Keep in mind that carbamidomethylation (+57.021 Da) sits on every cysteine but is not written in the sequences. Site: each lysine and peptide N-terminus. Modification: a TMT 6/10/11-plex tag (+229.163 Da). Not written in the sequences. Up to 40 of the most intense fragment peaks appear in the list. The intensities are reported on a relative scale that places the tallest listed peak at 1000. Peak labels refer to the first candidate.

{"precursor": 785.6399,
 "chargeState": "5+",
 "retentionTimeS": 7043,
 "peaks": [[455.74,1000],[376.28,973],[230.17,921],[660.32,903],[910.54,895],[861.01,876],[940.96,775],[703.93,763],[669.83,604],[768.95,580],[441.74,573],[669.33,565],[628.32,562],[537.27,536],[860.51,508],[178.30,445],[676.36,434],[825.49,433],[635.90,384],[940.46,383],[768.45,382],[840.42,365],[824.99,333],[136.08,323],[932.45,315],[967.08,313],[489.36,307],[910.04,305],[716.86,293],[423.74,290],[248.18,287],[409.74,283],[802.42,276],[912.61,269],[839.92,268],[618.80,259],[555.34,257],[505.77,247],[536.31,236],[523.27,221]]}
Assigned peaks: 455.74 is b6^2+ | 376.28 is y1 | 230.17 is intact tag | 660.32 is b9-H2O^2+ | 861.01 is y13^2+ iso1 | 940.96 is b15^2+ iso1 | 703.93 is y10^2+ | 669.83 is b9^2+ iso1 | 768.95 is y11^2+ iso1 | 669.33 is b9^2+ | 537.27 is b7^2+ | 860.51 is y13^2+ | 676.36 is b4 | 825.49 is y21^3+ | 940.46 is b15^2+ | 768.45 is y11^2+ | 840.42 is b12^2+ iso1 | 824.99 is y12^2+ | 136.08 is Imm-Y | 489.36 is y2 | 910.04 is y14^2+ | 716.86 is b10-H2O^2+ | 912.61 is y6 | 839.92 is b12^2+ | 618.80 is b8^2+ | 555.34 is b3-CH4SO
First choice: M[Oxidation]LEGPHYYTILDSGGIIVAIEHSNRPINVIK
Match confidence: 0.99
Formula: C172[13C]8H289N43[15N]2O50S
Calculated mass: 3923.1385 Da
Mass error: +6.3 ppm
Explained intensity: 72%
Bonds covered: 16 of 30
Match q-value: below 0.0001
Measured neutral mass: 3923.163 Da
Residues the ladder does not order: M1-G4, P5-H6, L11-D12, S13-G15, H22-R25, P26-V29

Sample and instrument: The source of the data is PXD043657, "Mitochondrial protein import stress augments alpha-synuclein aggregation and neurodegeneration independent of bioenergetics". Species sampled: Mus musculus. Conditions of this sample: material: spinal cord, Triton X-100 insoluble fraction; extract: 0.5% Triton X-100 insoluble fraction. Cleavage enzyme: trypsin. Instrument: Orbitrap Fusion Lumos.